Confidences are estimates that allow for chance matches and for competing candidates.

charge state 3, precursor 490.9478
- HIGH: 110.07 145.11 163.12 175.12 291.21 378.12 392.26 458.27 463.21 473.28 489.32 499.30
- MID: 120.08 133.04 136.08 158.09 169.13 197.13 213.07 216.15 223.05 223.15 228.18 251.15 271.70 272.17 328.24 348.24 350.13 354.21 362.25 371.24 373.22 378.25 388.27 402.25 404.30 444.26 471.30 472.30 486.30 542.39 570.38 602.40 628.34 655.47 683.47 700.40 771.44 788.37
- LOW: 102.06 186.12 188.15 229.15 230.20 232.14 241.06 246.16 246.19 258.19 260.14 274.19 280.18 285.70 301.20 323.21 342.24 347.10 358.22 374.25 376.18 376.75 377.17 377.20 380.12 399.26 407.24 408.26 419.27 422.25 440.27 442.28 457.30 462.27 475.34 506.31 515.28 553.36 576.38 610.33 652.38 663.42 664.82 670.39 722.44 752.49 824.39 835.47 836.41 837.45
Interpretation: (+144.10)-RVGLIC(+57.02)EGAPVR
Chance of being right: 99%
Calculated monoisotopic mass: 1469.8259 Da
Precursor mass error: -2.9 ppm
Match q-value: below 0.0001
Source protein: Aminomethyltransferase, mitochondrial (Amt, Q8CFA2)
Residues: 320-331
Protein's organism: Mus musculus
Ion assignments: 175.12 is y1; 274.19 is y2; 371.24 is y3; 186.12 is y3^2; 442.28 is y4; 499.30 is y5; 628.34 is y6; 788.37 is y7; 457.30 is b3; 229.15 is b3^2; 570.38 is b4; 285.70 is b4^2; 683.47 is b5; 342.24 is b5^2; 422.25 is b6^2; 515.28 is b8^2; 158.09 is y1-NH3; 354.21 is y3-NH3; 610.33 is y6-H2O; 440.27 is b3-NH3; 553.36 is b4-NH3; 542.39 is a4; 655.47 is a5; 102.06 is E immonium; 133.04 is C(cam) immonium; 145.11 is cleaved tag

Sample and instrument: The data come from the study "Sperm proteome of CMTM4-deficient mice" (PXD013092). The analysed material came from Mus musculus. The sample: material: sperm; itraq mix: Cmtm4 knockout and wild type. The protein sample was treated with trypsin for digestion. For these measurements the instrument was Q Exactive.